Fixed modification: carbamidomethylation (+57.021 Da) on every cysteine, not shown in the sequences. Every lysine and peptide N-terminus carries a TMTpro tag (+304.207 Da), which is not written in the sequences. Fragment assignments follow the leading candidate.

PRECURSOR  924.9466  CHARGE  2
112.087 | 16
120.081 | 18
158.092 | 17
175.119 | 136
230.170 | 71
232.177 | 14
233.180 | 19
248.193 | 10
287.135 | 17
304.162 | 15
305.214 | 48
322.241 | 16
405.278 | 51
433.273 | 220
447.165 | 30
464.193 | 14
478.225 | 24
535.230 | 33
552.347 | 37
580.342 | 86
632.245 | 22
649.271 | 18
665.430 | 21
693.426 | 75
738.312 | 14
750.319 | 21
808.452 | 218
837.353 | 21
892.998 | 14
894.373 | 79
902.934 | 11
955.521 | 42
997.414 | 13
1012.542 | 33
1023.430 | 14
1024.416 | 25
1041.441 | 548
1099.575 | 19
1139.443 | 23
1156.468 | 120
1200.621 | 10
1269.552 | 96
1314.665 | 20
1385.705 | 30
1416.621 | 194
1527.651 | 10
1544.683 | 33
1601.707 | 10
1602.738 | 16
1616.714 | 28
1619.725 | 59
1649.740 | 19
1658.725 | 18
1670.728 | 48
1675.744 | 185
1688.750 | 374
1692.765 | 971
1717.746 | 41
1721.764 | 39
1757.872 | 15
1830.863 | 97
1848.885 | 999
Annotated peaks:
112.087 → Imm-R-NH3
120.081 → Imm-F
158.092 → y1-NH3
175.119 → y1
287.135 → y2-NH3
304.162 → y2
305.214 → whole tag
405.278 → a1
433.273 → b1
447.165 → y3-NH3
464.193 → y3
535.230 → y4
552.347 → a2
580.342 → b2
632.245 → y5-NH3
649.271 → y5
665.430 → a3
693.426 → b3
750.319 → y6
808.452 → b4
837.353 → y7
894.373 → y8
955.521 → b5
1012.542 → b6
1023.430 → y9-H2O
1024.416 → y9-NH3
1041.441 → y9
1099.575 → b7
1139.443 → y10-NH3
1156.468 → y10
1200.621 → b8
1269.552 → y11
1314.665 → b9
1385.705 → b10
1416.621 → y12
1848.885 → parent
ID: QFLDFGSTNACER
Estimated confidence: 0.99
Modifications: only the fixed ones; Elemental formula: C73[13C]7H122N20[15N]2O26S; Calculated monoisotopic mass: 1847.8797 Da; Bonds covered: 12 of 12; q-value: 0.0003; Measured neutral mass: 1847.879 Da

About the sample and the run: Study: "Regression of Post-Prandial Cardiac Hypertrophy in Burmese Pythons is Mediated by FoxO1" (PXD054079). The sample was prepared from Python bivittatus. Recorded for this sample: material: heart ventricle tissue; mixed: pooled feeding timepoints (TMT multiplex). Enzyme: trypsin. The instrument in this experiment was Q Exactive HF-X. Processing: isotope clusters collapsed and converted to charge 1; other peaks left as measured.